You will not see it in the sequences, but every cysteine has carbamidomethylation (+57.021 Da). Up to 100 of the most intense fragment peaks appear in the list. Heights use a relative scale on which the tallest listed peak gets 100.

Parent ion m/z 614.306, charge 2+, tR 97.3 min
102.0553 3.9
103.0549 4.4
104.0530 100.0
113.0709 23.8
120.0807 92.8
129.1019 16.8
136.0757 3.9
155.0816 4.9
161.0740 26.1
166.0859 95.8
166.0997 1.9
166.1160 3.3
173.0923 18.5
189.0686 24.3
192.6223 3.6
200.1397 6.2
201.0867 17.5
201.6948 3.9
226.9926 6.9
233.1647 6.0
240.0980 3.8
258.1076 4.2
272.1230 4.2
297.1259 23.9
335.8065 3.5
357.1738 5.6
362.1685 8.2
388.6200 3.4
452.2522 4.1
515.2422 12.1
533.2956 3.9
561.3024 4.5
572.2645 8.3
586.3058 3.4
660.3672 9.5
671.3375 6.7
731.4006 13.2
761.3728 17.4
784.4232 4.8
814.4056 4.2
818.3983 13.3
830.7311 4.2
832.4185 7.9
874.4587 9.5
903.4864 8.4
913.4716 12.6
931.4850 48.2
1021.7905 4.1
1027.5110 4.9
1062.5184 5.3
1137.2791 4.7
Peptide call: AEAKDVFLGMF
Estimated confidence: 99%
Modifications: none; Formula: C57H86N12O16S; Cleavages seen: 7 of 10; Protein: Albumin (ALB, P02768); Protein's organism: Homo sapiens
Annotation: [(104.0530, "imm(M)"), (166.0859, "y(1)"), (120.0807, "imm(F)"), (931.4850, "b(9)"), (161.0740, "int GM-CO"), (189.0686, "int GM"), (297.1259, "y(2)"), (173.0923, "a(2)"), (201.0867, "b(2)"), (761.3728, "b(7)"), (913.4716, "b(9)-H2O"), (515.2422, "b(5)"), (874.4587, "b(8)"), (903.4864, "a(9)"), (362.1685, "int DVF"), (200.1397, "int AK"), (1062.5184, "b(10)"), (1027.5110, "y(9)"), (272.1230, "b(3)"), (102.0553, "imm(E)")]

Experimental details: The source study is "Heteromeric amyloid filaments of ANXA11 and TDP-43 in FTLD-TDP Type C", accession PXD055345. Species: Homo sapiens. Experimental condition: material: prefrontal cortex, sarkosyl-insoluble filament extract; clinical group: FTLD-TDP type C; extract: sarkosyl-insoluble, chymotrypsin digest; fraction: 1. Enzyme used for proteolysis: chymotrypsin. Spectra were recorded on Q Exactive Plus using HCD fragmentation.